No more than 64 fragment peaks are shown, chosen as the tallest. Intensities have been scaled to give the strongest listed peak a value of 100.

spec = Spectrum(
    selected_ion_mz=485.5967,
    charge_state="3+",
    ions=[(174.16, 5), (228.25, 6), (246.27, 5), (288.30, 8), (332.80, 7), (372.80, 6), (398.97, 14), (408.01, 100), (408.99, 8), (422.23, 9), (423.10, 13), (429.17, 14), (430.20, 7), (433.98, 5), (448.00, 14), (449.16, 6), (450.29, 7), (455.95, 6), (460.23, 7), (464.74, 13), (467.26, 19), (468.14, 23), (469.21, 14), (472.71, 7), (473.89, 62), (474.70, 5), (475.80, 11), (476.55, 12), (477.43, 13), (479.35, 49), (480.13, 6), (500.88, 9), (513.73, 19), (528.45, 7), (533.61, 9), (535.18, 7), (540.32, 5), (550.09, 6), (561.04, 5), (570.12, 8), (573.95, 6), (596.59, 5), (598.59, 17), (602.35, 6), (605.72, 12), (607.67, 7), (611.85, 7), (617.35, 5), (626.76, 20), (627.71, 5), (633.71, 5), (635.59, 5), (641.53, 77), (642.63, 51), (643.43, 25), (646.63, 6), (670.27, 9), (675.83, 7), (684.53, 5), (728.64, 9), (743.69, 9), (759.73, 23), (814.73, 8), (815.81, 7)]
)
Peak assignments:
* 246.27 = y2
* 408.01 = y8 2+
* 464.74 = y9 2+
* 670.27 = y13 2+
* 513.73 = b10 2+
* 605.72 = b12 2+
* 398.97 = y8-H2O 2+
Leading candidate: DPGAWNSIIAALAR - tentative

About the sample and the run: The sample material stems from Selaginella moellendorffii. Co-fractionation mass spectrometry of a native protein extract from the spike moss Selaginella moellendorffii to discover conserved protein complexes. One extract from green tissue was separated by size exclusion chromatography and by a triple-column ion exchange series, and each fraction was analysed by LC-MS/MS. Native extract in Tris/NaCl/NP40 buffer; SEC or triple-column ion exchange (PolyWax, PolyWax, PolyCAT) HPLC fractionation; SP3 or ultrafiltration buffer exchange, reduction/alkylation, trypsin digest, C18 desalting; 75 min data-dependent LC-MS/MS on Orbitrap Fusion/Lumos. Recorded for this sample: run type: fraction series; material: green tissue; extract: native protein extract, size exclusion chromatography; fraction: SEC fraction 03. Digest: trypsin. The mass spectrometer used for acquisition was Orbitrap Fusion Lumos. Low-resolution MS/MS; allow 0.5 m/z on fragment masses.